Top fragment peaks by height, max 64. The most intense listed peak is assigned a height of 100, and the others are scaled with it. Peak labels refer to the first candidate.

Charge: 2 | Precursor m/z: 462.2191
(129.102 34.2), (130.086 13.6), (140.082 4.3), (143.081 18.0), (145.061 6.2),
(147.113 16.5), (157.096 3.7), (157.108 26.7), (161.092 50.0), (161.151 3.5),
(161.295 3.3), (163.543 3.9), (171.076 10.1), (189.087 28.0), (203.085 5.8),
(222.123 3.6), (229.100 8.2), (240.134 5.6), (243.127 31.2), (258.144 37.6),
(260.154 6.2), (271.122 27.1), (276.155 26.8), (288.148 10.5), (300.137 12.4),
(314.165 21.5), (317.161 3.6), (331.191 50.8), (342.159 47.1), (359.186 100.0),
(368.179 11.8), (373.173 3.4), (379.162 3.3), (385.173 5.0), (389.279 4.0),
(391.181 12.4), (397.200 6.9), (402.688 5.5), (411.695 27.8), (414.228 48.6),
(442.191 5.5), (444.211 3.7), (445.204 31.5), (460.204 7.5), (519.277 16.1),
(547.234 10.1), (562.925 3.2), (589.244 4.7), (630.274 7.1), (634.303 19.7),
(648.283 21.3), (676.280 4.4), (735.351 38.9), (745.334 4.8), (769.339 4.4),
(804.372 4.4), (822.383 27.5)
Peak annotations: y1 147.113; y2 276.155; y3 391.181; y4 519.277; y5 634.303; y6 735.351; y6 2+ 368.179; y7 822.383; y7 2+ 411.695; b2 189.087; b6 648.283; y1-H2O 129.102; y1-NH3 130.086; y2-H2O 258.144; y3-H2O 373.173; y7-H2O 804.372; y7-H2O 2+ 402.688; b2-H2O 171.076; b6-H2O 630.274; a2 161.092; internal TDKD 460.204
Sequence: TSTDKDEK (prob. 0.99)
Chemical formula: C36H62N10O18
Mass error: -0.8 ppm
Bond coverage: 7 of 7
Observed mass: 922.424 Da
Termini: one end was not made by the enzyme

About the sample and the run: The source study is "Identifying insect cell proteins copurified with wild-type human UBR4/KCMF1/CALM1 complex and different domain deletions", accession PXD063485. Species sampled: Trichoplusia ni. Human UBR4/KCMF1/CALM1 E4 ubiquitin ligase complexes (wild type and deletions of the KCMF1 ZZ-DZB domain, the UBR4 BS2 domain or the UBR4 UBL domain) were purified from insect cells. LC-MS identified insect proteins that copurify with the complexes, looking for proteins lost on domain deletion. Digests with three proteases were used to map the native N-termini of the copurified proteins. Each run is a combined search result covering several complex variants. The protein sample was treated with trypsin for digestion. Run on Orbitrap Exploris 480, fragmented with HCD.